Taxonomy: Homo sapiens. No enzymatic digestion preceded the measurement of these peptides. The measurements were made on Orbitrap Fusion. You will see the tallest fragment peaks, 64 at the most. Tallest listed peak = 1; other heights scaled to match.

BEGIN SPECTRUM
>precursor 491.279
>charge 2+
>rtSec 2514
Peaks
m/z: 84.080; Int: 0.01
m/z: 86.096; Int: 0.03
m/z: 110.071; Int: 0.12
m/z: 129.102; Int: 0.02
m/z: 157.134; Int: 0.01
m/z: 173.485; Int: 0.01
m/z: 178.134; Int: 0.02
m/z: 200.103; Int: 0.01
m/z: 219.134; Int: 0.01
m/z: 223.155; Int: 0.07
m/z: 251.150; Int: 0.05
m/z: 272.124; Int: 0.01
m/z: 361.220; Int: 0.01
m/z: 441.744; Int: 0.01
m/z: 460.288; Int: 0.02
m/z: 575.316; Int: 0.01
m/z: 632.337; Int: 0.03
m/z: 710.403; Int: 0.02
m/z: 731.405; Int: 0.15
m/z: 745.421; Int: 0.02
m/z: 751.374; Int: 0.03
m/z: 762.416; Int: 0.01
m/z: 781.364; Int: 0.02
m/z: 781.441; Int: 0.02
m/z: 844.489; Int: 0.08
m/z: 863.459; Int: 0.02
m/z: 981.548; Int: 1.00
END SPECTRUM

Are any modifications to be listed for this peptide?
No.

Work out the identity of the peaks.
precursor at 981.548, y(7) at 731.405, imm. H at 110.071, y(8) at 844.489, a(2) at 223.155, b(2) at 251.150, imm. L/I at 86.096, y(4) at 460.288, y(5) at 575.316, int GVD at 272.124, y(3) at 361.220

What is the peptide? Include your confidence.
{"HLGVDVSRV": 0.99}

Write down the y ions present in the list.
y3, y4, y5, y7 and y8.

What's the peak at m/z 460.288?
The signal at m/z 460.288 corresponds to y(4), namely the last 4 residues (VSRV), charge 1+.

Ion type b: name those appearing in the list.
b2.